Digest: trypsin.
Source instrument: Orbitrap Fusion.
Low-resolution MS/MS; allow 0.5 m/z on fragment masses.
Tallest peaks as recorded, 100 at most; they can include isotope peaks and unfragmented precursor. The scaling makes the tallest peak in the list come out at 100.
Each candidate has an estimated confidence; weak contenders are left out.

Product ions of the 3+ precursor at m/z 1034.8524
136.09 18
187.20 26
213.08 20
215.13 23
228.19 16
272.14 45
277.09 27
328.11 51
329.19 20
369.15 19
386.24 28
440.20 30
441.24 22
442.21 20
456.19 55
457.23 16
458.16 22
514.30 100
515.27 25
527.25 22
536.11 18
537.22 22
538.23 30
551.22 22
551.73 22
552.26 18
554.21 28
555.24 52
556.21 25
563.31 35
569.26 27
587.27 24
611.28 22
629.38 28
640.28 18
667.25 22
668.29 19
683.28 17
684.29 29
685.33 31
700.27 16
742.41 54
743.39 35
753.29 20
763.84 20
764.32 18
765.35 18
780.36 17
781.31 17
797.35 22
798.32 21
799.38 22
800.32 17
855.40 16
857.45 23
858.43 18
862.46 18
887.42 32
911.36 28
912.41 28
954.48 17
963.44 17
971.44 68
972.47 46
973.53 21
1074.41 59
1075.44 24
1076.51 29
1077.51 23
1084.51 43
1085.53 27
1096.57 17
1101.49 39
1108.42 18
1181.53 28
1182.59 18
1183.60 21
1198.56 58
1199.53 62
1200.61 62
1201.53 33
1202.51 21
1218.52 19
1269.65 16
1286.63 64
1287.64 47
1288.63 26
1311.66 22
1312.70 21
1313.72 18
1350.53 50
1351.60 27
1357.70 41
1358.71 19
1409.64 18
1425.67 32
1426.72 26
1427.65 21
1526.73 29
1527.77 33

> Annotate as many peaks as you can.
272.14 (y2 +PR) | 386.24 (y3 +N) | 514.30 (y4 +K) | 629.38 (y5 +D) | 742.41 (y6 +I) | 857.45 (y7 +D) | 971.44 (y8 +N) | 1084.51 (y9 +I) | 1198.56 (y10 +N) | 1311.66 (y11 +L) | 1425.67 (y12 +N) | 1526.73 (y13 +T) | 763.84 (y13^2) | 1096.57 (y18^2) | 1218.52 (y20^2 +EN) | 569.26 (b5) | 797.35 (b7 +VE) | 911.36 (b8 +N) | 1074.41 (b9 +Y) | 1350.53 (b11 +FE) | 369.15 (y3-NH3) | 551.22 (b5-H2O) | 887.42 (b15-H2O^2) | 640.28 (a6) | 611.28 (y5-H2O or b10^2) | 1181.53 (y10-NH3 or b20^2) | 136.09 (immonium Y) | 515.27 (y4 isotope) | 972.47 (y8 isotope) | 1075.44 (b9 isotope) | 1085.53 (y9 isotope) | 1312.70 (y11 isotope) | 1351.60 (b11 isotope) | 1426.72 (y12 isotope) | 1527.77 (y13 isotope)

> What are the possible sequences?
IPDDQVENYFELLTNLNINDIDKNPR, probability 99%

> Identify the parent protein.
Tyrosine--tRNA ligase (tyrS, Q119C0), residues 261 to 286.